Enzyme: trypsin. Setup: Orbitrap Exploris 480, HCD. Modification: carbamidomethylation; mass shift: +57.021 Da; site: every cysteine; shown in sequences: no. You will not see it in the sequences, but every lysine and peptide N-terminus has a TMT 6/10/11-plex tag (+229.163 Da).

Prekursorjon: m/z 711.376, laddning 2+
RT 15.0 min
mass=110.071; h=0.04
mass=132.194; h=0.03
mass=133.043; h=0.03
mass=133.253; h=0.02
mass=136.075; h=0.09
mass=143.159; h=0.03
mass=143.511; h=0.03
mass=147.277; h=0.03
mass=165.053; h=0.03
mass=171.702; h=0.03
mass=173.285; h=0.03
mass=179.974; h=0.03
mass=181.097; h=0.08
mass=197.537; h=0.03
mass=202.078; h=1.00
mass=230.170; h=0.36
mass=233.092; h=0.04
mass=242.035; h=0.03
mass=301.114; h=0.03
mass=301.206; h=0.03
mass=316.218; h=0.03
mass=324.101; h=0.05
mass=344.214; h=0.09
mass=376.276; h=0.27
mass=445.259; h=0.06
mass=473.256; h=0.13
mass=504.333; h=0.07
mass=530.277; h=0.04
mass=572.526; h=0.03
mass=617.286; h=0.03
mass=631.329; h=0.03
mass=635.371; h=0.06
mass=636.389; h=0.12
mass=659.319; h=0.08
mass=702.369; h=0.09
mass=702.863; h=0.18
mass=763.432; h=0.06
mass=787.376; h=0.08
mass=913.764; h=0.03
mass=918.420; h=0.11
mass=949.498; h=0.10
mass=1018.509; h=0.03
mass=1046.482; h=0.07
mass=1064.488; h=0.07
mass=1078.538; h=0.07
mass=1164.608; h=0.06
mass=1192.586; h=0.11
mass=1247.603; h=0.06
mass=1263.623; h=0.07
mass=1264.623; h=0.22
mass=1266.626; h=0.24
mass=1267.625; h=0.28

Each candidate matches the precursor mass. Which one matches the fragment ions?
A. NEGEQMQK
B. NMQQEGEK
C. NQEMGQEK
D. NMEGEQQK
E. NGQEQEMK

A, namely NEGEQMQK. The counts of b and y ions that match are 13 for A, 4 for B, 4 for C, 6 for D and 4 for E.

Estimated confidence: firm
Assignments: 230.170 whole tag, 316.218 a1, 344.214 b1, 376.276 y1, 445.259 a2, 473.256 b2, 504.333 y2, 530.277 b3, 631.329 a4, 635.371 y3, 659.319 b4, 702.369 p-H2O^2+, 702.863 p-NH3^2+, 763.432 y4, 787.376 b5, 918.420 b6, 949.498 y6, 1046.482 b7, 1078.538 y7